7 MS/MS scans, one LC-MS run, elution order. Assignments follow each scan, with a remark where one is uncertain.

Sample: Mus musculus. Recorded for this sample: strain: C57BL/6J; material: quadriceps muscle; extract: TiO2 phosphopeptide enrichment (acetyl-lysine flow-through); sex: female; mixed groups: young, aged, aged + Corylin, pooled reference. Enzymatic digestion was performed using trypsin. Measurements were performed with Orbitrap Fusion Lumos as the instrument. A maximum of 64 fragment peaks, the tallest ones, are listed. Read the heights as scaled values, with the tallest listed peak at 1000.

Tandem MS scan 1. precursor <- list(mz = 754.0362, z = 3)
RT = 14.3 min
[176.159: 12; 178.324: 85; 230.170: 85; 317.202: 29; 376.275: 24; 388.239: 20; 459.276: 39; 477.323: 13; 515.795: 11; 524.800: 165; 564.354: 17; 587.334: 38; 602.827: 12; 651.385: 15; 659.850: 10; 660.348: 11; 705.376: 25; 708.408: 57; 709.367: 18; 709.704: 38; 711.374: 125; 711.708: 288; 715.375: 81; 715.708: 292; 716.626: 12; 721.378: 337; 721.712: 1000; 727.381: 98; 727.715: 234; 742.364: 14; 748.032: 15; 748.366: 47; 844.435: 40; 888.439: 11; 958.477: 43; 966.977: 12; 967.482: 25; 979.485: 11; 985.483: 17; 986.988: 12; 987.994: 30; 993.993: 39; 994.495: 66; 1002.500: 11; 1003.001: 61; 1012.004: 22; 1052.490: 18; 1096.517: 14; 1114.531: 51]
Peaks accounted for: 376.275 y1; 477.323 y2; 564.354 y3; 651.385 y4; 708.408 y5; 524.800 y8^2; 317.202 b1; 388.239 b2; 459.276 b3; 587.334 b4; 844.435 b6; 958.477 b7; 515.795 y8-H2O^2; 602.827 y10-H3PO4^2; 659.850 y11-H3PO4^2; 1114.531 b9-H3PO4; 721.378 prec-H3PO4^3; 748.032 prec-H2O^3; 748.366 prec-NH3^3; 230.170 whole tag; 660.348 y11-H3PO4^2+i
ID: (+229.16)-SAAQQENSS(+79.97)PSRGSSTK(+229.16) 80%; (+229.16)-SAAQQENS(+79.97)SPSRGSSTK(+229.16) 15%
Species: Mus musculus

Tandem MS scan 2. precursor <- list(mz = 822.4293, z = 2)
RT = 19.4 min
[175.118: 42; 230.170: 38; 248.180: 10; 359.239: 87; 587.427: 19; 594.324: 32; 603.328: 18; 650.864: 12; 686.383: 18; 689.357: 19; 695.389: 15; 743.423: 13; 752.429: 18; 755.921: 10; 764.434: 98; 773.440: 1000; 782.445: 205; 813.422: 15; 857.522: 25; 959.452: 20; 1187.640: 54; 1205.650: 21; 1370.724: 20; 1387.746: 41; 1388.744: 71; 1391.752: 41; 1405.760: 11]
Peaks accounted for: 175.118 y1; 359.239 y3; 689.357 y6; 587.427 b1; 959.452 y9-H3PO4; 857.522 b4-H3PO4; 1187.640 b7-H3PO4; 594.324 b7-H3PO4^2; 650.864 b8-H3PO4^2; 686.383 b9-H3PO4^2; 773.440 prec-H3PO4^2; 813.422 prec-H2O^2; 230.170 whole tag
ID: (+229.16)-K(+229.16)SNS(+79.97)QSDLAR 55%; (+229.16)-K(+229.16)S(+79.97)NSQSDLAR 45%
Species: Mus musculus

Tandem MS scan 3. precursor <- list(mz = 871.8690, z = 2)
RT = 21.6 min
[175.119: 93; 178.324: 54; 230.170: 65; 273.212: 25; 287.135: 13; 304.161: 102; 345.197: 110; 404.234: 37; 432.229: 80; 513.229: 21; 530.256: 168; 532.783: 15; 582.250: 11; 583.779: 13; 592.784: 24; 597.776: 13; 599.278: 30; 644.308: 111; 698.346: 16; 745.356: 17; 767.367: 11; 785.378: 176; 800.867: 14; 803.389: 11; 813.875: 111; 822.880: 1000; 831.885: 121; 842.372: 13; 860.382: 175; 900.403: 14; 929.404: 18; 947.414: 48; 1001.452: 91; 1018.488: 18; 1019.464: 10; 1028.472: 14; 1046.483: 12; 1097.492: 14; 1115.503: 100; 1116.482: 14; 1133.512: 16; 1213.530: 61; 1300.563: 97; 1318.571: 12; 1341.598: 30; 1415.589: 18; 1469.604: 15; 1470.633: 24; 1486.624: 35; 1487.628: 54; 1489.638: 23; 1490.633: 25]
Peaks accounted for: 175.119 y1; 304.161 y2; 530.256 y4; 345.197 b1; 432.229 b2; 644.308 b4; 745.356 b5; 860.382 b6; 947.414 b7; 1046.483 b8; 287.135 y2-NH3; 513.229 y4-NH3; 599.278 y5-H3PO4; 698.346 y6-H3PO4; 785.378 y7-H3PO4; 900.403 y8-H3PO4; 1001.452 y9-H3PO4; 1116.482 y10-H3PO4; 1213.530 y11-H3PO4; 1300.563 y12-H3PO4; 842.372 b6-H2O; 929.404 b7-H2O; 1028.472 b8-H2O; 1115.503 b9-H3PO4; 1341.598 b11-H3PO4; 1470.633 b12-H3PO4; 404.234 a2; 1018.488 a8; 822.880 prec-H3PO4^2; 230.170 whole tag
ID: (+229.16)-DSPDTDSVS(+79.97)PEER 99%
Intensity explained: 81%
Species: Mus musculus

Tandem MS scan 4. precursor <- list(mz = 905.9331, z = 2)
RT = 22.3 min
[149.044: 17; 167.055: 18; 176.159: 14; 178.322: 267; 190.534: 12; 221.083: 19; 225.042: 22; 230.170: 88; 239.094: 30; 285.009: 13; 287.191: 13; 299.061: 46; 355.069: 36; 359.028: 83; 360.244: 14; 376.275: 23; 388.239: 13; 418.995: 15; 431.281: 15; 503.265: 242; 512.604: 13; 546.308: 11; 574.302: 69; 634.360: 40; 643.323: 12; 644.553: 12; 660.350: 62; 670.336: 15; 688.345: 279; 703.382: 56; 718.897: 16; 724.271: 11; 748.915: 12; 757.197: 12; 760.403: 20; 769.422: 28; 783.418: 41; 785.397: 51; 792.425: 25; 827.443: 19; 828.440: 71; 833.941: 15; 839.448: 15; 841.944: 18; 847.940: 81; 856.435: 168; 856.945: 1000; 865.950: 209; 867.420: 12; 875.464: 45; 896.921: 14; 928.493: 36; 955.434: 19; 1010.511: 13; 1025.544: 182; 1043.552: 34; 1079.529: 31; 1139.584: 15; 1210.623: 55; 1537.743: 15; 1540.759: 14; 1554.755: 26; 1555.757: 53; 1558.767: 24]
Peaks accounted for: 634.360 y3; 955.434 y6; 287.191 b1; 388.239 b2; 503.265 b3; 574.302 b4; 688.345 b5; 785.397 b6; 856.435 b7; 1010.511 b9; 703.382 y4-H3PO4; 760.403 y5-H3PO4; 928.493 y7-H3PO4; 1025.544 y8-H3PO4; 1139.584 y9-H3PO4; 1210.623 y10-H3PO4; 670.336 b5-H2O; 1079.529 b10-H3PO4; 718.897 b11-H3PO4^2; 783.418 b12-H3PO4^2; 360.244 a2; 546.308 a4; 660.350 a5; 828.440 a7; 856.945 prec-H3PO4^2; 896.921 prec-H2O^2; 230.170 whole tag
ID: (+229.16)-GTDANPAPGS(+79.97)K(+229.16)EE 99%
Intensity explained: 66%

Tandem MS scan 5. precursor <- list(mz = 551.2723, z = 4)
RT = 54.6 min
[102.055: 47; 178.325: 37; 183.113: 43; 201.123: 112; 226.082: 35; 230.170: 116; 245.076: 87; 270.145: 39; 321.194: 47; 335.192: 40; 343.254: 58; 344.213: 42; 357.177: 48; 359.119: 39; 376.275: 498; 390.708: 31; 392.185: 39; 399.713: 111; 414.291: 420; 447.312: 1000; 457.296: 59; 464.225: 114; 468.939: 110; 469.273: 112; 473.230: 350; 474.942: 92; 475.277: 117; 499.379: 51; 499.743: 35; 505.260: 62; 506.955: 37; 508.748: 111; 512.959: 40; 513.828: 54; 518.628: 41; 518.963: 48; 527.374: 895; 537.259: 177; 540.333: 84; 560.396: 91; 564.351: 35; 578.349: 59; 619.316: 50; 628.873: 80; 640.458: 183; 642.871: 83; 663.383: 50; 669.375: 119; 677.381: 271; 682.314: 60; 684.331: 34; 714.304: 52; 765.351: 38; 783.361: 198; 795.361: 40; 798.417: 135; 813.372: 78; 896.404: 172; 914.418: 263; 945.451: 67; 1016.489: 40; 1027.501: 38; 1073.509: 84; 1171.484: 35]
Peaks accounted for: 376.275 y1; 447.312 y2; 560.396 y3; 344.213 b1; 457.296 b2; 1171.484 b8; 540.333 b3-H3PO4; 669.375 b4-H3PO4; 798.417 b5-H3PO4; 945.451 b6-H3PO4; 1016.489 b7-H3PO4; 1073.509 b8-H3PO4; 357.177 ENI internal; 359.119 DEN internal; 102.055 E immonium; 230.170 whole tag
ID: (+229.16)-NLT(+79.97)EEM(+15.99)AGLDENIAK(+229.16) 99%
Intensity explained: 32%

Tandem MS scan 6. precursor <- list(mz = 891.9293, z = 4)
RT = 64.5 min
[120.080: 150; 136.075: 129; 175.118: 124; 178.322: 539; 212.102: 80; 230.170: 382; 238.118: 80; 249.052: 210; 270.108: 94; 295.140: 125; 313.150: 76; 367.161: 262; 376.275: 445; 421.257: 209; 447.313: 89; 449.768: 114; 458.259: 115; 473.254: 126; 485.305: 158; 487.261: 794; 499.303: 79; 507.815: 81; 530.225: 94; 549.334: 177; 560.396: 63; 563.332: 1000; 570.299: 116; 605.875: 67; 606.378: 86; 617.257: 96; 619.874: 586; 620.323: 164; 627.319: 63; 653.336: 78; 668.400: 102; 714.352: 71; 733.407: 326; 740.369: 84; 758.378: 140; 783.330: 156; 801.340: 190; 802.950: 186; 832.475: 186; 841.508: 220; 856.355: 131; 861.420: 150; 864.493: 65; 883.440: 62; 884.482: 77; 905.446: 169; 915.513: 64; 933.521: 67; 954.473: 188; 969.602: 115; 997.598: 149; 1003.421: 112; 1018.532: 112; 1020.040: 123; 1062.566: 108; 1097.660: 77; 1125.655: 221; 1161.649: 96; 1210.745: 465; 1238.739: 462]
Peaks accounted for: 175.118 y1; 487.261 y5; 856.355 y8; 1003.421 y9; 841.508 b6; 421.257 b6^2; 449.768 b7^2; 997.598 b8; 499.303 b8^2; 1125.655 b9; 563.332 b9^2; 1238.739 b10; 619.874 b10^2; 668.400 b11^2; 802.950 b14^2; 884.482 b15^2; 570.299 y6-H3PO4; 758.378 y8-H3PO4; 905.446 y9-H3PO4; 1018.532 y10-H3PO4; 1020.040 b18-H3PO4^2; 969.602 a8; 1097.660 a9; 1210.745 a10; 212.102 PGG internal; 270.108 PGD internal; 313.150 PGGT internal; 367.161 PPGD internal; 530.225 PPGDY internal; 617.257 PPGDYS internal; 120.080 F immonium; 136.075 Y immonium; 230.170 whole tag
ID: (+229.16)-RVALGDGVQLPPGDYSTT(+79.97)PGGTLFSTT(+79.97)PGGTR 55%; (+229.16)-RVALGDGVQLPPGDYS(+79.97)TTPGGTLFSTT(+79.97)PGGTR 15%; (+229.16)-RVALGDGVQLPPGDYST(+79.97)TPGGTLFSTT(+79.97)PGGTR 15%

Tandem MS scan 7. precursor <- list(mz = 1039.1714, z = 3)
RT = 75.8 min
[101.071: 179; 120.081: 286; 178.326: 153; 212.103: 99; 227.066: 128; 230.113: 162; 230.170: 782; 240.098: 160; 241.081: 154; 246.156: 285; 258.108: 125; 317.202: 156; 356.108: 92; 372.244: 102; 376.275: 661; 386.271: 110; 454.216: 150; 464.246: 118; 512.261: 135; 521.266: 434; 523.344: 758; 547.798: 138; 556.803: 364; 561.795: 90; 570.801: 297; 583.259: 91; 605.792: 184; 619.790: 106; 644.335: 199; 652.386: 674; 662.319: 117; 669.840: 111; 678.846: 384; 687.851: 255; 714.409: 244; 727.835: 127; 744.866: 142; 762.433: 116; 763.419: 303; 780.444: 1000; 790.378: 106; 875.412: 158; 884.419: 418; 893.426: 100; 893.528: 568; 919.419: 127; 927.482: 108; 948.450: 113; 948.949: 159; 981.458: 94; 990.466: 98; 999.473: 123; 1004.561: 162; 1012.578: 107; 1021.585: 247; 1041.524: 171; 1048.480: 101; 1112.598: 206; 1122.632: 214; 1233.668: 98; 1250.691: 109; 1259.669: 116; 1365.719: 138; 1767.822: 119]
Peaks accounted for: 376.275 y1; 523.344 y2; 652.386 y3; 780.444 y4; 893.528 y5; 1021.585 y6; 1122.632 y7; 1250.691 y8; 1365.719 y9; 386.271 b1; 714.409 b5; 619.790 b10^2; 762.433 y4-H2O; 763.419 y4-NH3; 1004.561 y6-NH3; 1233.668 y8-NH3; 927.482 b8-H3PO4; 464.246 b8-H3PO4^2; 1041.524 b9-H3PO4; 521.266 b9-H3PO4^2; 570.801 b10-H3PO4^2; 644.335 b11-H3PO4^2; 687.851 b12-H3PO4^2; 727.835 b12-H2O^2; 1767.822 b15-H3PO4; 884.419 b15-H3PO4^2; 948.450 b16-H3PO4^2; 212.103 QT-H2O internal; 230.113 QT internal; 240.098 QE-H2O internal; 258.108 QE internal; 101.071 Q immonium; 120.081 F immonium; 230.170 whole tag; 948.949 b16-H3PO4^2+i
ID: (+229.16)-RAGAEGSS(+79.97)NVFSMFDQTQIQEFK(+229.16) 55%; (+229.16)-RAGAEGS(+79.97)SNVFSMFDQTQIQEFK(+229.16) 40%
Species: Mus musculus